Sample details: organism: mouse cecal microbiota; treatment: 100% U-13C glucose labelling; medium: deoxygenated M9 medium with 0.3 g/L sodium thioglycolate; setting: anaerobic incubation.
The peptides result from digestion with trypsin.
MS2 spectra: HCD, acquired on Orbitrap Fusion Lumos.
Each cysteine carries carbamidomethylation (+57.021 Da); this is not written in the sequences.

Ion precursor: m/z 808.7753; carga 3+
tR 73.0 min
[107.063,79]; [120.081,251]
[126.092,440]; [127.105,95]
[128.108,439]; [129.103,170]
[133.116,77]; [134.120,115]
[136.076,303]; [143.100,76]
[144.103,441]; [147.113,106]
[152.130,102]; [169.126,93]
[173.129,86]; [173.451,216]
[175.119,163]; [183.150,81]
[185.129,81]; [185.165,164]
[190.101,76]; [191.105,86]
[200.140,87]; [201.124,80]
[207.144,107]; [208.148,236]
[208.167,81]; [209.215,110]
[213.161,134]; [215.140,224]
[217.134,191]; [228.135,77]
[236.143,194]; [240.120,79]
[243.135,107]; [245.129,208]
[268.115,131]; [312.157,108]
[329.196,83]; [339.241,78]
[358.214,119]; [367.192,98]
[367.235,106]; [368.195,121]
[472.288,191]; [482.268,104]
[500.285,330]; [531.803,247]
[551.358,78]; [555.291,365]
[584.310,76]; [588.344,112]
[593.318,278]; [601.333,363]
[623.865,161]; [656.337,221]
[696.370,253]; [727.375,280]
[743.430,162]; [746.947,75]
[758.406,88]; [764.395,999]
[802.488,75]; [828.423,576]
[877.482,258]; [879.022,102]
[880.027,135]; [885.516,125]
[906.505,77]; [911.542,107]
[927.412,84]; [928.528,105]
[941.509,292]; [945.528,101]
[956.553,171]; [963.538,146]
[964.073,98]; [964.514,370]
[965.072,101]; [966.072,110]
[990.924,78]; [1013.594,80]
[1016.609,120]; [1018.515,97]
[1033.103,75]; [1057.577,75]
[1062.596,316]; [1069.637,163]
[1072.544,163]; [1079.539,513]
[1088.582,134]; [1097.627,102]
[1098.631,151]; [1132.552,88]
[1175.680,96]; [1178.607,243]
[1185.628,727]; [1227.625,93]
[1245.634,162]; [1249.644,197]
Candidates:
1. NKNPELPIGVIAVDSIYTPVER (confidence 99%)
PTMs: none; Chemical formula: C109H178N28O34; Intensity explained: 31%; Backbone bonds with an ion: 13 of 21; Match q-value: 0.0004; Precursor neutral mass: 2423.304 Da
Peak identities: [(175.12, "y(1) +R"), (500.29, "y(4) +PVE"), (601.33, "y(5) +T"), (764.40, "y(6) +Y"), (877.48, "y(7) +I"), (964.51, "y(8) +S"), (1079.54, "y(9) +D"), (1178.61, "y(10) +V"), (1249.64, "y(11) +A"), (696.37, "b(6)"), (906.51, "b(8) +PI"), (482.27, "b(9)++ +G"), (1062.60, "b(10) +V"), (531.80, "b(10)++"), (1175.68, "b(11) +I"), (588.34, "b(11)++"), (623.87, "b(12)++ +A"), (584.31, "y(5)-NH3"), (329.20, "a(3)"), (367.24, "internal PIGV"), (551.36, "internal PIGVIA"), (136.08, "immonium Y")]